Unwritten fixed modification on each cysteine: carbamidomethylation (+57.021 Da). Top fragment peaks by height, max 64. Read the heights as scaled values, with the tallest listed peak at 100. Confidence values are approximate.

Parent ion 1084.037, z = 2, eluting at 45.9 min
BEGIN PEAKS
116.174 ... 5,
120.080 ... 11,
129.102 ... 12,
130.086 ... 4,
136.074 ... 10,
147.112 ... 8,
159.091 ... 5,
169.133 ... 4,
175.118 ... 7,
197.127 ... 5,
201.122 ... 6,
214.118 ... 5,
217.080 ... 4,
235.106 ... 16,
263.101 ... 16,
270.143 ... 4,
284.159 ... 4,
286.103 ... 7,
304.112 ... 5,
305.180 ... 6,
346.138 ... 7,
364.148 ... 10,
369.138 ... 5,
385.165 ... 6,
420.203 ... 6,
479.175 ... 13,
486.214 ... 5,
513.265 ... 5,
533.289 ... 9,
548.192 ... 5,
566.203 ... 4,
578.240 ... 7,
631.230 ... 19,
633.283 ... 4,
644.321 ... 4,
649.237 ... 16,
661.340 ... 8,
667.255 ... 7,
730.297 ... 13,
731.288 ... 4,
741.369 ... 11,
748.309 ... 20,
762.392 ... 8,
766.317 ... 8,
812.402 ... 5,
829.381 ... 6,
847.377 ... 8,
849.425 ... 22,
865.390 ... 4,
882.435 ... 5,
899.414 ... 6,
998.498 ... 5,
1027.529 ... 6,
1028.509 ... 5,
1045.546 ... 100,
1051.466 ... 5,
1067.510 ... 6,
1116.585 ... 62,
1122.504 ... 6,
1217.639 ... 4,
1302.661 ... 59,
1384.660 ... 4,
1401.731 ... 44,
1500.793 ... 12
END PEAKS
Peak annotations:
147.112	y1 +K
305.180	y3 +SA
420.203	y4 +D
533.289	y5 +L
661.340	y6 +Q
762.392	y7 +T
849.425	y8 +S
1045.546	y10 +PV
1116.585	y11 +A
1302.661	y12 +W
1401.731	y13 +V
1500.793	y14 +V
263.101	b2 +DF
364.148	b3 +T
479.175	b4 +D
566.203	b5 +S
667.255	b6 +T
766.317	b7 +V
865.390	b8 +V
1051.466	b9 +W
1122.504	b10 +A
129.102	y1-H2O
130.086	y1-NH3
201.122	y2-NH3
644.321	y6-NH3
1027.529	y10-H2O
1028.509	y10-NH3
346.138	b3-H2O
548.192	b5-H2O
649.237	b6-H2O
748.309	b7-H2O
847.377	b8-H2O
235.106	a2
169.133	internal PV-CO
197.127	internal PV
217.080	internal TD
284.159	internal PVS
286.103	internal TDS-H2O
304.112	internal TDS
513.265	internal PVSTQ
120.080	F immonium
159.091	W immonium
Top candidate: DFTDSTVVWAPVSTQLDSAK
Estimated confidence: high
Mods: none | Monoisotopic mass: 2166.0481 Da | Measured neutral mass: 2166.059 Da | Order not shown by the fragments: D1-F2, P11-V12, S18-A19

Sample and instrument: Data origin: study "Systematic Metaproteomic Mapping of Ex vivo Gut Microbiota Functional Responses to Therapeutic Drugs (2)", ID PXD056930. The study tests how 312 therapeutic compounds affect the metaproteomes of six ex vivo cultured human gut microbiota, looking at functional redundancy and antimicrobial resistance proteins. This deposit holds two label-free runs from the drug-screen plates. Proteolytic enzyme: trypsin. How were the spectra acquired? On Orbitrap Exploris 480, using HCD.